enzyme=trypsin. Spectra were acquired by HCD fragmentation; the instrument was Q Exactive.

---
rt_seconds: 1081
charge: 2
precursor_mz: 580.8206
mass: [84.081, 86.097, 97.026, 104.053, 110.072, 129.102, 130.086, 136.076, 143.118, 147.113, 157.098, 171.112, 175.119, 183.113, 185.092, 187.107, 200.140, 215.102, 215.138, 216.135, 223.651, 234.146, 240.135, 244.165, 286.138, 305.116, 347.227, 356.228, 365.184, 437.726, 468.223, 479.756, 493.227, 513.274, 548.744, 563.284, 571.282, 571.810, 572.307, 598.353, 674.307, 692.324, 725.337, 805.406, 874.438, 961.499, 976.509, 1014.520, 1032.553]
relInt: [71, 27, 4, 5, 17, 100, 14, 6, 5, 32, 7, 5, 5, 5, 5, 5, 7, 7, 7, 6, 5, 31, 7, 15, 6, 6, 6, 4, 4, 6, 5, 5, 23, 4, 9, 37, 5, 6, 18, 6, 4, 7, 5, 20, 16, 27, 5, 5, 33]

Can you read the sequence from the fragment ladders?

At charge 2+, a precursor m/z of 580.8206 gives a neutral mass of 1159.627 Da.

In the y series, reading runs from the C-terminus and begins at water plus a proton (19.018):
y1 147.113: +128.095 = K
y2 234.146: +87.033 = S
y3 365.184: +131.038 = M
y5 563.284: +198.100 = perhaps P + T (order unknown)
y6 692.324: +129.040 = E
y7 805.406: +113.082 = L/I
y? 961.499: +156.093 = perhaps R, or G + V (order unknown)
y? 1032.553: +71.054 = A
MH+ exceeds the last y ion by 128.08, corresponding to K

b ions in order from the N-terminus, measured from a proton (1.007):
b2 200.140: +199.133 = perhaps A + K (order unknown)
b? 356.228: +156.088 = perhaps R, or G + V (order unknown)
b? 598.353: +242.125 = perhaps E + L/I, or K + N (order unknown)
b? 1014.520: +416.167 = residues not identified by this step
Last b ion to whole peptide (MH+, less water): 128.10 = K

Partial sequence: KA<gap 156.088>LE<gap 198.100>MSK. Read L as L or I.

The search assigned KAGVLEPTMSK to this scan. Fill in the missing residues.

- GV: calculated 156.090, observed 156.088
- PT: calculated 198.100, observed 198.100
The peptide's calculated mass is 1159.627 Da.

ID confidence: 99%
Fragment ions: 129.102 is y1-H2O | 84.081 is Imm-K-NH3 | 563.284 is y5 | 1032.553 is y10 | 147.113 is y1 | 234.146 is y2 | 961.499 is y9 | 86.097 is Imm-L/I | 805.406 is y7 | 572.307 is precursor-NH3 2+ | 130.086 is y1-NH3 | 200.140 is b2 | 157.098 is int. GV | 240.135 is b3-NH3 | 692.324 is y6 | 571.810 is precursor-H2O 2+ | 598.353 is b6 | 216.135 is y2-H2O | 183.113 is b2-NH3 | 1014.520 is b10 | 104.053 is Imm-M | 365.184 is y3 | 674.307 is y6-H2O | 356.228 is b4